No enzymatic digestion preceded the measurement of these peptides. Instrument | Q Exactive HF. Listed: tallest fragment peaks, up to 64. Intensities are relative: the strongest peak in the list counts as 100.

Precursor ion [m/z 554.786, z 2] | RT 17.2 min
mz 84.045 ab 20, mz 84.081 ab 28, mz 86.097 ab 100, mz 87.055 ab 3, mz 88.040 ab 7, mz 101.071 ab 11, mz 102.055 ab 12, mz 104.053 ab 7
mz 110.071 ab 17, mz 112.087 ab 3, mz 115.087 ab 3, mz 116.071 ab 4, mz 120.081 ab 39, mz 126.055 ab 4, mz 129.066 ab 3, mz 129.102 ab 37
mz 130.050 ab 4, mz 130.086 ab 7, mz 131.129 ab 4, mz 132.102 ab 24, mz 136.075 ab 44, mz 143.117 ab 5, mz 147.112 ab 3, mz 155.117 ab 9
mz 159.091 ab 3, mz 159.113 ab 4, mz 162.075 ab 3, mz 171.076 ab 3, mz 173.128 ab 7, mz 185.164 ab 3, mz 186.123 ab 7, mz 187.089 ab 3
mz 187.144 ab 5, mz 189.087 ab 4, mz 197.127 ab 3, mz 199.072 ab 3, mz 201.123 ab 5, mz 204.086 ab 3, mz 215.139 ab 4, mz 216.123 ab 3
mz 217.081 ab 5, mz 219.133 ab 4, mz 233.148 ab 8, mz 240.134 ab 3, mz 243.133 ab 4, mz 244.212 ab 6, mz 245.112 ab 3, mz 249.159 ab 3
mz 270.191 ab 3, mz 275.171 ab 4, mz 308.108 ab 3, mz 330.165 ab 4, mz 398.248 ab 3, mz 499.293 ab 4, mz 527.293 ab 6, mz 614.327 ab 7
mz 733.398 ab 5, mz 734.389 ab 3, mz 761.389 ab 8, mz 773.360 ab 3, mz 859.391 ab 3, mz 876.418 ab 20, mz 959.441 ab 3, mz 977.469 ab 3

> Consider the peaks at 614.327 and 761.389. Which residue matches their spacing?
Between the peaks lies a gap of 147.062, matching phenylalanine (F), for which the residue mass is 147.068.

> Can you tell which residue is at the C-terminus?
Leucine or isoleucine, symbol L/I.

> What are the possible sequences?
RLQESFDTI
Reliability: very likely

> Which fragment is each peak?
{"86.097": "immonium L/I", "120.081": "immonium F", "132.102": "y1", "84.045": "immonium E-H2O", "876.418": "b7", "102.055": "immonium E", "101.071": "immonium Q", "233.148": "y2", "761.389": "b6", "614.327": "b5", "88.040": "immonium D", "527.293": "b4", "217.081": "int. ES", "733.398": "a6", "215.139": "y2-H2O", "189.087": "int. ES-CO", "330.165": "y3-H2O", "499.293": "a4", "398.248": "b3", "959.441": "b8-H2O", "859.391": "b7-NH3", "199.072": "int. ES-H2O", "977.469": "b8", "270.191": "b2", "112.087": "immonium R-NH3"}

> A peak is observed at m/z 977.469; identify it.
The peak at m/z 977.469 comes from b8, that is, the first 8 residues (RLQESFDT), charge 1+.